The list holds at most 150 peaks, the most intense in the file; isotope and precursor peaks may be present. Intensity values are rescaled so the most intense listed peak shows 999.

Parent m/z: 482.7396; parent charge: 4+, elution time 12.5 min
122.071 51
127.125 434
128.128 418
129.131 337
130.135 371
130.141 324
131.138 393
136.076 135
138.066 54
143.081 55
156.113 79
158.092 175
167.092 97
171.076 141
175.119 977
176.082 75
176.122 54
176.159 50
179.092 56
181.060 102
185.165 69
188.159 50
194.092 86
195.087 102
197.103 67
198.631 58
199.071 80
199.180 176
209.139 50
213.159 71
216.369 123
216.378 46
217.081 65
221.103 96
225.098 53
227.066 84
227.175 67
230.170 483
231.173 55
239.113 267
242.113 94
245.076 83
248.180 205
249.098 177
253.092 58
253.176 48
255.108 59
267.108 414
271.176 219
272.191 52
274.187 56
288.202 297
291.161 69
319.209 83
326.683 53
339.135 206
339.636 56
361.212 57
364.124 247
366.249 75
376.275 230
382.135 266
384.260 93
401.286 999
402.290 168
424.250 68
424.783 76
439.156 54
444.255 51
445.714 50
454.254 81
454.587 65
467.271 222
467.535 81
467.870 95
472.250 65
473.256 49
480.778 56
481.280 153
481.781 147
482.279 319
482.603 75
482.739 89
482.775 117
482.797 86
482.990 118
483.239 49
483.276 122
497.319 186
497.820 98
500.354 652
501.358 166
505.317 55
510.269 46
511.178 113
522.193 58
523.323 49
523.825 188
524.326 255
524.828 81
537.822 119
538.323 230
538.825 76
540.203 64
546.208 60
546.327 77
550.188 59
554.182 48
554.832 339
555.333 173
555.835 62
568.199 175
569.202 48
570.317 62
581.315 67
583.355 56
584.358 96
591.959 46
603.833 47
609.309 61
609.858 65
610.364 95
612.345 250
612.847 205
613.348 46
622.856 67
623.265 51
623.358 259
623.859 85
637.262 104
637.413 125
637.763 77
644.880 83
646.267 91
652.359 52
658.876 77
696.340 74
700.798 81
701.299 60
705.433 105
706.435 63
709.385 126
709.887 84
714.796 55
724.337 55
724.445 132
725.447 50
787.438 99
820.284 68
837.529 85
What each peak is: 175.119 y1 | 288.202 y2 | 401.286 y3 | 500.354 y4 | 637.413 y5 | 319.209 y5++ | 724.445 y6 | 837.529 y7 | 497.319 y8++ | 554.832 y9++ | 612.345 y10++ | 454.254 y11+++ | 709.385 y12++ | 267.108 b2 | 382.135 b3 | 511.178 b4 | 568.199 b5 | 820.284 b7 | 546.208 b9++ | 646.267 b11++ | 714.796 b12++ | 158.092 y1-NH3 | 271.176 y2-NH3 | 384.260 y3-NH3 | 603.833 y10-NH3++ | 249.098 b2-H2O | 364.124 b3-H2O | 550.188 b5-H2O | 637.262 b11-H2O++ | 239.113 a2 | 540.203 a5 | 482.739 precursor++++ | 167.092 internal GH-CO | 185.165 internal VL-CO | 195.087 internal GH | 197.103 internal SH-CO | 199.180 internal LI-CO | 213.159 internal VL | 217.081 internal ED-CO | 225.098 internal SH | 227.066 internal ED-H2O | 227.175 internal LI | 245.076 internal ED | 253.092 internal HD | 439.156 internal DEGH | 472.250 internal DRLS | 127.125 reporter | 128.128 reporter | 129.131 reporter | 130.135 reporter | 130.141 reporter | 131.138 reporter | 176.122 y1 13C | 402.290 y3 13C | 454.587 y11+++ 13C | 482.990 precursor++++ 13C | 483.239 precursor++++ 13C2 | 497.820 y8++ 13C | 501.358 y4 13C | 555.333 y9++ 13C | 555.835 y9++ 13C2 | 569.202 b5 13C | 612.847 y10++ 13C | 613.348 y10++ 13C2 | 637.763 b11-H2O++ 13C | 709.887 y12++ 13C | 725.447 y6 13C
Candidate: HEDEGHDDRLSHVLIR (very high, 99%)
Mods: none
Chemical formula: C80H126N28O28
Precursor error: -0.2 ppm
Matched intensity: 60%
Backbone bonds with an ion: 14 of 15
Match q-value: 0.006
Protein: Hemocyanin type 1 (A0A7R6RYX0)
Position in protein: 2917-2932
Measured neutral mass: 1926.929 Da
Stretches of unproven order: H1-E2

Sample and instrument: Organism: Haliotis discus hannai. For digestion, trypsin was used. Instrument used: LTQ FT. Fragmentation used: HCD.